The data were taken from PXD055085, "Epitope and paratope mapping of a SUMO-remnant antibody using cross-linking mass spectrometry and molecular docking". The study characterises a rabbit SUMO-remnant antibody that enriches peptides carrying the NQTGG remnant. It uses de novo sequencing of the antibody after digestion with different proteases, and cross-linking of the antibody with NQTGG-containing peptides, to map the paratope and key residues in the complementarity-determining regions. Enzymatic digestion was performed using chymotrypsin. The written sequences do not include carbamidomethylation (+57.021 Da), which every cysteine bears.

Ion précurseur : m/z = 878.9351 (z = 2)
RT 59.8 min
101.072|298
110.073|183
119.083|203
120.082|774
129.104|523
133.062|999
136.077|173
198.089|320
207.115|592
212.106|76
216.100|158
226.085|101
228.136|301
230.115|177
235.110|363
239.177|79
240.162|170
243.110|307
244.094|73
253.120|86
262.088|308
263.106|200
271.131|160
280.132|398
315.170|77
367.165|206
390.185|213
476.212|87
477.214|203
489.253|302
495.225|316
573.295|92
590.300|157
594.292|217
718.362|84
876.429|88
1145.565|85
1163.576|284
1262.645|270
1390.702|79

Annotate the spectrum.
101.072 [immonium Q], 120.082 [immonium F], 133.062 [y1], 198.089 [int. QS-18], 207.115 [int. SF-28], 212.106 [int. TQ-18], 216.100 [int. QS], 228.136 [int. VQ], 230.115 [int. TQ], 235.110 [int. SF], 262.088 [b2], 263.106 [y2-17], 280.132 [y2], 315.170 [int. VQS], 367.165 [y3], 390.185 [b3], 477.214 [y4-18], 489.253 [b4], 495.225 [y4], 573.295 [b11-18(2+)], 590.300 [b5], 594.292 [y5], 718.362 [b6], 876.429 [b8], 1145.565 [b11-18], 1163.576 [b11], 1262.645 [b12], 1390.702 [b13]

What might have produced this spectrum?
TCKVTQGTTSVVQSFN
Match confidence: high
Could also be: -

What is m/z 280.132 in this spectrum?
m/z 280.132 is due to y2, that is, the last 2 residues (FN), charge 1+.

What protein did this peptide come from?
Ig kappa-b4 chain C region (P01840, Oryctolagus cuniculus), residues 84 to 99 (shared; other genes: 20).

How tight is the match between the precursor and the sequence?
The calculated m/z is 878.9304, so the error is +5.4 ppm.